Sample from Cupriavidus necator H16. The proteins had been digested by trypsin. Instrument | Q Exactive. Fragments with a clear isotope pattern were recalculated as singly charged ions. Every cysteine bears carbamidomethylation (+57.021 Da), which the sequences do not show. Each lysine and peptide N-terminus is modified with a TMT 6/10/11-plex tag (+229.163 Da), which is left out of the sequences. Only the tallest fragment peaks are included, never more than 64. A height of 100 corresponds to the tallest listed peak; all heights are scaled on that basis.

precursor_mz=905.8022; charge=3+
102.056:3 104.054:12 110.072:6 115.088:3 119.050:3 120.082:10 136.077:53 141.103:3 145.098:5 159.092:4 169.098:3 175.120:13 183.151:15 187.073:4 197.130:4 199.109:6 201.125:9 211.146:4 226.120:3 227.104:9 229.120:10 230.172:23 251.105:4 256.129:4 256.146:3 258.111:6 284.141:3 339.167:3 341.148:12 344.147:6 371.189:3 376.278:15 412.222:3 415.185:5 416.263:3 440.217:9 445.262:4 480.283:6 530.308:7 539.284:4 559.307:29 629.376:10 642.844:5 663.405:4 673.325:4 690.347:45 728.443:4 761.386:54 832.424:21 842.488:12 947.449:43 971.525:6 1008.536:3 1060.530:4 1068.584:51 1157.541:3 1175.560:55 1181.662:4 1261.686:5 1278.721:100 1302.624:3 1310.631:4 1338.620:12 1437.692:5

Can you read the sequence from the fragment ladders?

From precursor m/z 905.8022 and charge 3+, the neutral mass comes to 2714.385 Da.

y ladder (C-terminus first), start = water + proton (19.018):
y1 175.120: +156.102 = R
y3 416.263: +241.143 = perhaps L/I + Q (order unknown)
y4 530.308: +114.045 = N
y5 629.376: +99.068 = V
y6 728.443: +99.067 = V
y7 842.488: +114.045 = N
y8 971.525: +129.037 = E
y9 1068.584: +97.059 = P
y10 1181.662: +113.078 = L/I
y11 1278.721: +97.059 = P
Subtracting the last y ion from MH+: 1436.67 = an unresolved gap

b ions read from the N-terminal end; the starting point is a proton (1.007):
b ion 445.262: +444.255 = perhaps N + T, or Q + S, after taking off the terminal +229.16 (order unknown)
b ion 559.307: +114.045 = N
b ion 690.347: +131.040 = M
b ion 761.386: +71.039 = A
b ion 832.424: +71.038 = A
b ion 947.449: +115.025 = D
b ion 1060.530: +113.081 = L/I
b ion 1175.560: +115.030 = D
b ion 1338.620: +163.060 = Y
b ion 1437.692: +99.072 = V

Partial sequence: [444.255]NMAADLDYVPLPENVVN[241.143]R. Any L could be I.

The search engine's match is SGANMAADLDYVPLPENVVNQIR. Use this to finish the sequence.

444.255 = [+229.1629]-SGA (calculated 444.254)
241.143 = QI (calculated 241.143)
Whole peptide: calculated 2714.390 Da, measured 2714.385.

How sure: 99%
Identified fragments: {"E immonium": 102.06, "M immonium": 104.05, "Y immonium": 136.08, "y1": 175.12, "internal-PL-CO": 183.15, "internal-AD": 187.07, "internal-VP": 197.13, "internal-PE-CO": 199.11, "internal-DL-CO": 201.13, "internal-PL": 211.15, "internal-PE": 227.10, "internal-DL": 229.12, "whole tag": 230.17, "internal-AAD": 258.11, "internal-PEN": 341.15, "internal-DLD": 344.15, "internal-ADLD": 415.19, "y3": 416.26, "internal-PENV": 440.22, "b3": 445.26, "y4": 530.31, "internal-PENVV": 539.28, "b4": 559.31, "y5": 629.38, "b5-NH3": 673.33, "b5": 690.35, "y6": 728.44, "b6": 761.39, "b7": 832.42, "y7": 842.49, "b8": 947.45, "y8": 971.53, "b9": 1060.53, "y9": 1068.58, "b10-H2O": 1157.54, "b10": 1175.56, "y10": 1181.66, "y11-NH3": 1261.69, "y11": 1278.72, "a11": 1310.63, "b11": 1338.62, "b12": 1437.69}